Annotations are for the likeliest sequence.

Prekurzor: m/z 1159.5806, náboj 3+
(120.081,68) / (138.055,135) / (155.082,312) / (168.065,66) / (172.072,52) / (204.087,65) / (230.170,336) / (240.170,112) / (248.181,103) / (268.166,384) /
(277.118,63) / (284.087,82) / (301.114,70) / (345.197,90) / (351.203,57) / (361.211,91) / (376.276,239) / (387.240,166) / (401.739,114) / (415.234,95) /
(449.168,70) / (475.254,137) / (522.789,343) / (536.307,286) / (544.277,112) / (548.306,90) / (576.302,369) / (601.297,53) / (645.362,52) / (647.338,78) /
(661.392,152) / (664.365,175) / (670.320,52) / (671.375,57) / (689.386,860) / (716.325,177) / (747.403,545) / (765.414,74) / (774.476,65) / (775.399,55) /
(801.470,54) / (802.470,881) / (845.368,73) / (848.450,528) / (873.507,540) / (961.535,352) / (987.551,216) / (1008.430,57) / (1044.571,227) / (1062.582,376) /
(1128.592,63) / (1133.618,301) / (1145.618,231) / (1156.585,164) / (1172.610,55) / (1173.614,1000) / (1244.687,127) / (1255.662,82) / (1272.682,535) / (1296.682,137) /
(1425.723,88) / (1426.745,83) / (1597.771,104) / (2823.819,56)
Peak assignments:
m/z 120.081: Imm-F
m/z 155.082: int PG
m/z 172.072: int NG
m/z 230.170: cleaved tag
m/z 268.166: int PGL
m/z 277.118: int FE
m/z 301.114: int NGE
m/z 361.211: b1
m/z 376.276: y1
m/z 415.234: int PGLF
m/z 449.168: int FEGD
m/z 475.254: b2
m/z 536.307: y2
m/z 544.277: int PGLFE
m/z 548.306: a3
m/z 576.302: b3
m/z 601.297: int PGLFEG
m/z 647.338: y3-NH3
m/z 661.392: a4
m/z 664.365: y3
m/z 671.375: b4-H2O
m/z 689.386: b4
m/z 747.403: y4-H2O
m/z 765.414: y4
m/z 774.476: a5
m/z 802.470: b5
m/z 848.450: y5-CH4SO
m/z 873.507: b6
m/z 961.535: y6-CH4SO
m/z 987.551: b7
m/z 1044.571: b8
m/z 1062.582: y7-CH4SO
m/z 1133.618: y8-CH4SO
m/z 1145.618: a9
m/z 1156.585: b9-NH3
m/z 1173.614: b9
m/z 1244.687: a10
m/z 1255.662: b10-NH3
m/z 1272.682: b10
m/z 1296.682: y9-CH4SO
m/z 1425.723: y10-CH4SO
m/z 1426.745: b12
m/z 1597.771: y12-CH4SO
Candidate: (+229.16)-MNTLLANGEVPGLFEGDEYATLM(+15.99)TQC(+57.02)K(+229.16)
P(correct): 99%
Formula: C145[13C]8H244N34[15N]2O49S3; Calculated mass: 3475.7079 Da; Intensity explained: 84%; Bond coverage: 15 of 26; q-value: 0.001; From protein: Cytoplasmic dynein 1 heavy chain 1 (DYNC1H1, Q14204); Measured neutral mass: 3475.720 Da; Order not shown by the fragments: P11-G12, L13-M23

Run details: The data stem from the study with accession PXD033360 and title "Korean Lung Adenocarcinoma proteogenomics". The sample is from Homo sapiens. Recorded for this sample: material: lung tissue; clinical group: never-smoker lung adenocarcinoma without EGFR or ALK alteration; extract: tryptic peptides, high-pH reversed-phase fraction, global proteome; fraction: 1. Peptides were generated by digestion with trypsin. Run on Q Exactive, fragmented with HCD.